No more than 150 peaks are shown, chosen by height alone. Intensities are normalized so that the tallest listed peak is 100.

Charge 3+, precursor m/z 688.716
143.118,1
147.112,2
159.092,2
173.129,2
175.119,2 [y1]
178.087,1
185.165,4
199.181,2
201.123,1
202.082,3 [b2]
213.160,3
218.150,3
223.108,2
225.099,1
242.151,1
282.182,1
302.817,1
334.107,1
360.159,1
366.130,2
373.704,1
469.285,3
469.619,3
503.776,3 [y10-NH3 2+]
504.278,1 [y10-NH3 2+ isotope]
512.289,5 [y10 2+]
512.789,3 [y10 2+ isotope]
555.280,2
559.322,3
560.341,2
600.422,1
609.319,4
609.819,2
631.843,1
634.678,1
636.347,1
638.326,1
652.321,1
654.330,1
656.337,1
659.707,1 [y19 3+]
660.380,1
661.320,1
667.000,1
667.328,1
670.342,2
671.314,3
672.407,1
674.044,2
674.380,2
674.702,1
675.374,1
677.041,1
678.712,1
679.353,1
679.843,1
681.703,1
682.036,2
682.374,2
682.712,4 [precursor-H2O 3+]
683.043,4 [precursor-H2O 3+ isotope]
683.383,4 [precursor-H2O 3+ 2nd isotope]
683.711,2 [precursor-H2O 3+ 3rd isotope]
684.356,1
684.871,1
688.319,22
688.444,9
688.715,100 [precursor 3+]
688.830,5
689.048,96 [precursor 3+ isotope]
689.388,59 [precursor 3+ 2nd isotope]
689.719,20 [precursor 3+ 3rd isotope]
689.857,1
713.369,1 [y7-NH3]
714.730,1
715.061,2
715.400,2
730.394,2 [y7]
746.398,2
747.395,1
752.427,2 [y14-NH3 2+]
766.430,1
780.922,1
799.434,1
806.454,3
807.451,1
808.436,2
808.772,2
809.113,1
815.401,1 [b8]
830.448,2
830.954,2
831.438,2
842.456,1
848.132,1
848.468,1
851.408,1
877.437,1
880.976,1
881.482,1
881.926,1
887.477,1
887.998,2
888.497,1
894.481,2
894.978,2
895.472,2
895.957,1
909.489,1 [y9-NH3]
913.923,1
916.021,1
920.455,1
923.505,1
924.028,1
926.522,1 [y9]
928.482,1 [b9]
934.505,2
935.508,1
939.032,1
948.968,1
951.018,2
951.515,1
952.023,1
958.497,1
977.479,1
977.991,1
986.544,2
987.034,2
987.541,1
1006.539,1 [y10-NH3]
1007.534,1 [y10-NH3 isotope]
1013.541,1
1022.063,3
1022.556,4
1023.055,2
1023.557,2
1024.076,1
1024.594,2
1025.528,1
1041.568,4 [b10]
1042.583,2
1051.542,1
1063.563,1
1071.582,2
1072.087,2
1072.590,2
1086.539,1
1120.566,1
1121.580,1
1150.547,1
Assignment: SNAGTLDRLLPPVGTGRSPR
Certainty: strong, 90%
Mods: none
Monoisotopic mass: 2063.1236 Da
Bonds covered: 8 of 19
From protein: Uridine-cytidine kinase-like 1 (Uckl1, Q91YL3)
Taxon: Mus musculus
Order not fixed by the main ion series: A3-R8, P12-V13, G14-P19

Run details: This sample is of Mus musculus origin. The study asks which proteins bind ARAF in NRAS-mutated mouse melanoma cells. Endogenous ARAF was immunoprecipitated from ARAF-only cells (BRAF and CRAF double knockout, 5 replicates) and from control cells with shRNA knockdown of ARAF (4 replicates). The immune complexes were compared by label-free quantitative LC-MS/MS. The sample: strain: NRAS-mutated mouse melanoma cells; material: cultured melanoma cells; medium: HAM F-12 with 10% fetal bovine serum; extract: anti-ARAF immunoprecipitation, on-bead tryptic digest. Protease: trypsin. Fragmentation by HCD; spectra measured on Q Exactive HF-X.